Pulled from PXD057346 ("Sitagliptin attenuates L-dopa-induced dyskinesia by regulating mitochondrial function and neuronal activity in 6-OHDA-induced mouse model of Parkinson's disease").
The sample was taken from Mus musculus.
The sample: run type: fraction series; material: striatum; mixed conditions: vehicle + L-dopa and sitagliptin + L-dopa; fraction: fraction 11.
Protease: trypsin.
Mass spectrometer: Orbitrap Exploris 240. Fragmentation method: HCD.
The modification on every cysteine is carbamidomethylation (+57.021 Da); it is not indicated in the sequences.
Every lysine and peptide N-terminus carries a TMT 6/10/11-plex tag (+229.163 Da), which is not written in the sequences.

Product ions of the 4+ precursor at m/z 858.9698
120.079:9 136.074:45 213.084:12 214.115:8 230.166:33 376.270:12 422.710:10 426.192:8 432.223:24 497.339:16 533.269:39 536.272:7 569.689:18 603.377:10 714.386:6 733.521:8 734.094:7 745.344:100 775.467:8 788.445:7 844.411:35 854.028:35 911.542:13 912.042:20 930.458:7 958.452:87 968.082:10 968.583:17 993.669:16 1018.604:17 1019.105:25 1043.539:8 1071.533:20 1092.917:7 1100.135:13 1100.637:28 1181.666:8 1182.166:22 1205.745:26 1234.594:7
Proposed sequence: SDTPDVNIYYTLDGSKPDFLKK
Match probability: 0.99
Close rivals: none
Modified residues: only the fixed ones; Monoisotopic mass: 3431.9000 Da; Precursor mass error: -14.5 ppm; Matched intensity: 94%; Cleavages seen: 15 of 21; Precursor neutral mass: 3431.850 Da
Ion assignments:
  745.344 b5
  958.452 b7
  136.074 imm. Y
  533.269 b3
  844.411 b6
  854.028 y9++
  230.166 intact tag
  1100.637 y13++ isotope
  1205.745 y6
  1019.105 y12++ isotope
  432.223 b2
  1182.166 y14++ isotope
  912.042 y10++ isotope
  1071.533 b8
  569.689 y9+++
  1018.604 y12++
  968.583 y11++ isotope
  497.339 y4++
  993.669 y4
  1100.135 y13++
  911.542 y10++
  376.270 y1
  213.084 internal-PD
  968.082 y11++
  603.377 y6++
  120.079 imm. F
  1181.666 y14++
  733.521 y2
  426.192 internal-PDVN
  1043.539 a8
  214.115 internal-VN
  1234.594 b9
  930.458 a7